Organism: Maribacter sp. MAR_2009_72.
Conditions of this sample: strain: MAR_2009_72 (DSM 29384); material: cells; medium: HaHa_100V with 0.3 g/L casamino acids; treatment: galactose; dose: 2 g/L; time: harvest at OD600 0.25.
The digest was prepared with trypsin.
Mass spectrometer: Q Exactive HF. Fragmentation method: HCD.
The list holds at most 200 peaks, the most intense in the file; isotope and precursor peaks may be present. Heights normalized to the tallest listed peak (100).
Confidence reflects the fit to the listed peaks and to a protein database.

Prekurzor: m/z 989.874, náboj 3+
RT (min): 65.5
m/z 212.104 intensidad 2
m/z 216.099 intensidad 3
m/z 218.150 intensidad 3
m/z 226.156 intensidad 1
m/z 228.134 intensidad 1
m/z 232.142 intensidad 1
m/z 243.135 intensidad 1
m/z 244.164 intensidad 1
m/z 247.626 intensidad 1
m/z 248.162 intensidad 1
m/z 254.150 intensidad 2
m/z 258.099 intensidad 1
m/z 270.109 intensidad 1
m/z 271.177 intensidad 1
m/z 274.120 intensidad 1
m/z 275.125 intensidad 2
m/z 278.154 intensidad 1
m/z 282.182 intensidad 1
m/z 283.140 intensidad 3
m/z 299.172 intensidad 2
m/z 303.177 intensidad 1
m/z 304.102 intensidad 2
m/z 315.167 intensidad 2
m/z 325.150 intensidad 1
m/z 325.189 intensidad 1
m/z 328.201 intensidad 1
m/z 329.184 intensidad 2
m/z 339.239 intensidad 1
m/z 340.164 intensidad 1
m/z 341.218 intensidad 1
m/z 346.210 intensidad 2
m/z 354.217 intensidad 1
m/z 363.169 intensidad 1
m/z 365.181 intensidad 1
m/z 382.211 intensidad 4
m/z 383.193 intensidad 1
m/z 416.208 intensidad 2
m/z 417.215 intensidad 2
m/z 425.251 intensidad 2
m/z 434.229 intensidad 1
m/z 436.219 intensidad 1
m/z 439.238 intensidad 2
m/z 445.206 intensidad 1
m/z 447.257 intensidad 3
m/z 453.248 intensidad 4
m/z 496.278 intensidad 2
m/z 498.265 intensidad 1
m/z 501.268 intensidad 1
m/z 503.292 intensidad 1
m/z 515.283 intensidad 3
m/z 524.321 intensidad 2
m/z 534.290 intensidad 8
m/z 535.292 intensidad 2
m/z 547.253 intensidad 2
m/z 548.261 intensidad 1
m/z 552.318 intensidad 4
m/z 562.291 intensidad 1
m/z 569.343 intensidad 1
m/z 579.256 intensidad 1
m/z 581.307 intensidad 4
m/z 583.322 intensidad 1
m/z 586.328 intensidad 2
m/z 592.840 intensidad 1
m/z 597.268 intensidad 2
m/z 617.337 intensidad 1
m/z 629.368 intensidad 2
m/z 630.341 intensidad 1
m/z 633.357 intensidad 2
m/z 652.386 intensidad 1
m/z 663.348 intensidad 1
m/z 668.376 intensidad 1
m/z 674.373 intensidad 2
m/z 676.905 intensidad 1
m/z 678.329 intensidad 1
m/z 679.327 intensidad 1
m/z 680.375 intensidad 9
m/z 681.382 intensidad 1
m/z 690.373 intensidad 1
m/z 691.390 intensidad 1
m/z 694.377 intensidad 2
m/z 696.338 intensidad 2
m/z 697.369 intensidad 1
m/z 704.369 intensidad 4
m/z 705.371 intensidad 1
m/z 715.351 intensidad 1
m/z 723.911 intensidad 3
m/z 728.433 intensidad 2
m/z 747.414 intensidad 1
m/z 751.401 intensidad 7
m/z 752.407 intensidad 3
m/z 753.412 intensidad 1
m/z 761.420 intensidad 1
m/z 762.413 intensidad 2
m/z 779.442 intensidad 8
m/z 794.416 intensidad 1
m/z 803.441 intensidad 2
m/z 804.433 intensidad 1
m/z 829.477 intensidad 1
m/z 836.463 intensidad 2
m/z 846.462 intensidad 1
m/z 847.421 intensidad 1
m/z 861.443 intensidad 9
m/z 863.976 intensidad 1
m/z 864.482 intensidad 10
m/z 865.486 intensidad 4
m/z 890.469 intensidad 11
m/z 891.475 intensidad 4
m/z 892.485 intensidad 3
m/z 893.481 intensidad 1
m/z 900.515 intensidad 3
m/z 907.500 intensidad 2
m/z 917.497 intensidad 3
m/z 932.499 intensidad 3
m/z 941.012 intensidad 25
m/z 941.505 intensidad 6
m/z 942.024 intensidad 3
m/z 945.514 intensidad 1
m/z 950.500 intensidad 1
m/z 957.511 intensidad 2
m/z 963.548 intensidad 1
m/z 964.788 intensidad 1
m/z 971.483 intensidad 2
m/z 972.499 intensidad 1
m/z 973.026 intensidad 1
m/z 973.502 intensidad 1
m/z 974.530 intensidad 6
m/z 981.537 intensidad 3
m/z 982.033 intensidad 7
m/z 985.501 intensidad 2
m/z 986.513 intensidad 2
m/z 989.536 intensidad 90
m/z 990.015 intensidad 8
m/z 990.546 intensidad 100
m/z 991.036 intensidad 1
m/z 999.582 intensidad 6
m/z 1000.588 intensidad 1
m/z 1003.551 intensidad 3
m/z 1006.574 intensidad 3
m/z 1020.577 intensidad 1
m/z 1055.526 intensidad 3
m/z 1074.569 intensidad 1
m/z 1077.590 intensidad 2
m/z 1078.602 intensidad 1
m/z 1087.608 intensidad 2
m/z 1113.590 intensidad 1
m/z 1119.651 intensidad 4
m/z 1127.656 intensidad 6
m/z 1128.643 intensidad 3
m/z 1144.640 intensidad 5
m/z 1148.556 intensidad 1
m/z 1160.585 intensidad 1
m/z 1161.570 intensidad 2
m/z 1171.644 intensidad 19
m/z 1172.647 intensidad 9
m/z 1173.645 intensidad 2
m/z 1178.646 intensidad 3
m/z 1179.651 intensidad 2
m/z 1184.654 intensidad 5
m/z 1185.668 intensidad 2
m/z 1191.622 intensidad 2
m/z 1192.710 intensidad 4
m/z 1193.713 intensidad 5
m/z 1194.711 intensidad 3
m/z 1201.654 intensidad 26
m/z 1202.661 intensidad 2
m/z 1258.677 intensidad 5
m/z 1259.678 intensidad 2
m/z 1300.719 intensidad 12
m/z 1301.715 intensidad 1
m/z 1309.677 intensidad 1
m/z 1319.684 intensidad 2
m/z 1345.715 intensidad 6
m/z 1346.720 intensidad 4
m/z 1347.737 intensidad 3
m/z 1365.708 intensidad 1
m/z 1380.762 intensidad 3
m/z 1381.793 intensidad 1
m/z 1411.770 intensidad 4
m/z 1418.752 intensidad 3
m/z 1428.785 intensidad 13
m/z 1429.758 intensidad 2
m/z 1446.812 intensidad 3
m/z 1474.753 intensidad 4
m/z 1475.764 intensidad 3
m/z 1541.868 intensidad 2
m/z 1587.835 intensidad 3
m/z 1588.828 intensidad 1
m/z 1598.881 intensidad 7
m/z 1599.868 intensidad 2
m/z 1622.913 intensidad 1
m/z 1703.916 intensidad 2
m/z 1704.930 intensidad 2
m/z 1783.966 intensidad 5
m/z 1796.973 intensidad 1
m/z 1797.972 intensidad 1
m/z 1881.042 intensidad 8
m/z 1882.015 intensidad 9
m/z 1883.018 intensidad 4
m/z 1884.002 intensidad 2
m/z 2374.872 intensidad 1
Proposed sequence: KATVTGAVTAVQGPVLESSPAISVSNSLAGR
Assignment confidence: 99%
Theoretical neutral mass: 2966.6037 Da | Bond coverage: 20 of 30 | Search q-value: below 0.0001 | Observed mass: 2966.600 Da
Annotation:
m/z 232.142: y2+
m/z 303.177: y3+
m/z 503.292: y5+
m/z 617.337: y6+
m/z 704.369: y7+
m/z 803.441: y8+
m/z 890.469: y9+
m/z 1003.551: y10+
m/z 1171.644: y12+
m/z 586.328: y12++
m/z 1258.677: y13+
m/z 1345.715: y14+
m/z 1474.753: y15+
m/z 1587.835: y16+
m/z 794.416: y16++
m/z 1783.966: y18+
m/z 629.368: b7+
m/z 728.433: b8+
m/z 829.477: b9+
m/z 900.515: b10+
m/z 999.582: b11+
m/z 1127.656: b12+
m/z 1184.654: b13+
m/z 592.840: b13++
m/z 1380.762: b15+
m/z 1622.913: b17+
m/z 1796.973: b19+
m/z 986.513: y10-NH3+
m/z 1411.770: y30-NH3++
m/z 846.462: b18-H2O++
m/z 974.530: b21-NH3++
m/z 1074.569: b23-NH3++
m/z 228.134: int(GAV)
m/z 254.150: int(GPV)
m/z 282.182: int(PAI)
m/z 283.140: int(QGP)
m/z 299.172: int(AVQ)
m/z 315.167: int(NSL)
m/z 329.184: int(VTGA)
m/z 382.211: int(VQGP)
m/z 705.371: y7+ iso1
m/z 891.475: y9+ iso1
m/z 892.485: y9+ iso2
m/z 893.481: y9+ iso3
m/z 1000.588: b11+ iso1
m/z 1172.647: y12+ iso1
m/z 1173.645: y12+ iso2
m/z 1259.678: y13+ iso1
m/z 1346.720: y14+ iso1
m/z 1475.764: y15+ iso1
m/z 1588.828: y16+ iso1
m/z 1797.972: b19+ iso1